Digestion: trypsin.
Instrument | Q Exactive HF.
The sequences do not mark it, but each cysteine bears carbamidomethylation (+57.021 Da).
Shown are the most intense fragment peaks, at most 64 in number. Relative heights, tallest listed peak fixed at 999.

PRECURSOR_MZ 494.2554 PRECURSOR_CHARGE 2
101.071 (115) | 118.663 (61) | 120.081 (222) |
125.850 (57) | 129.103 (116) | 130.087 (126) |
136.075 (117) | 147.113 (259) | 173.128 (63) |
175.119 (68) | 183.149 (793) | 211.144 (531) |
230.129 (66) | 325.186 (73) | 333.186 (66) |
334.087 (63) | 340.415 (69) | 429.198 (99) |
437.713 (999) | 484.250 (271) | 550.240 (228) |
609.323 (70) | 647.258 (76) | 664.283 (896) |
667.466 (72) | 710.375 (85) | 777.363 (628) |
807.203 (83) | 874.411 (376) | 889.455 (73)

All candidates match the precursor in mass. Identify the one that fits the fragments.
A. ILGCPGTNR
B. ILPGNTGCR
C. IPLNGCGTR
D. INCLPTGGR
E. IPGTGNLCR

C
Matched b and y fragment ions: 3 for A, 4 for B, 8 for C, 3 for D and 5 for E.

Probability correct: 99%
Fragment assignments: 175.12: y1+, 333.19: y3+, 550.24: y5+, 664.28: y6+, 777.36: y7+, 874.41: y8+, 437.71: y8++, 211.14: b2+, 647.26: y6-NH3+, 429.20: y8-NH3++, 183.15: a2+, 325.19: int PLN